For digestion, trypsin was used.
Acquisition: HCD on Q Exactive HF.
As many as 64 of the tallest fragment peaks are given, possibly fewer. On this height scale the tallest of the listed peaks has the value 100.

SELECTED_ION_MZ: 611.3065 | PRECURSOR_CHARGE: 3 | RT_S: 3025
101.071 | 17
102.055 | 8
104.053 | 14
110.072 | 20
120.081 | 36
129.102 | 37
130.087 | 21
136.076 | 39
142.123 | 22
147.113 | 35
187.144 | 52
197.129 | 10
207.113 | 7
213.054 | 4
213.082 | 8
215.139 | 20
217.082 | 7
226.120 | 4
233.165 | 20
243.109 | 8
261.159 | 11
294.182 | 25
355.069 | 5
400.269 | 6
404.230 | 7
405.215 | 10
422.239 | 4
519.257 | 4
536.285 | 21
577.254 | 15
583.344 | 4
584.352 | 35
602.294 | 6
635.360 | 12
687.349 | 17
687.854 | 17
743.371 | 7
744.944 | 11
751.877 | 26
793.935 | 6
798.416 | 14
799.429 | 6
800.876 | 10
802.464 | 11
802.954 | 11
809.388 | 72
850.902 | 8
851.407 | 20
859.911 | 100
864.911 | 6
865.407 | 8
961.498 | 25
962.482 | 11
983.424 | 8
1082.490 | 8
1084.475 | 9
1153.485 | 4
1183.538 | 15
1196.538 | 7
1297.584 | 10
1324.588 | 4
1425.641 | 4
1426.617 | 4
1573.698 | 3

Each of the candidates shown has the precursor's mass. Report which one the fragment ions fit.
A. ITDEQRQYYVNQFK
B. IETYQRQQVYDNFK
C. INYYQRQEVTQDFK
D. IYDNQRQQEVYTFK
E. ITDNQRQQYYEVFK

ITDEQRQYYVNQFK, candidate A. In terms of matched b and y ions, the counts are 12 for A, 3 for B, 3 for C, 3 for D and 7 for E.

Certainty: 99%
What each peak is: immonium Q 101.07, immonium E 102.06, immonium F 120.08, y1-H2O 129.10, y1-NH3 130.09, immonium Y 136.08, y1 147.11, a2 187.14, b2-H2O 197.13, b2 215.14, int. TD 217.08, int. NQ 243.11, y2 294.18, y3-H2O 404.23, y3-NH3 405.22, y3 422.24, y4-NH3 519.26, y4 536.29, y5 635.36, y10²⁺ 687.35, y10²⁺ iso1 687.85, b6 743.37, y11²⁺ 751.88, y6 798.42, y12-NH3²⁺ 800.88, y12²⁺ 809.39, y13-H2O²⁺ 850.90, y13-NH3²⁺ 851.41, y13²⁺ 859.91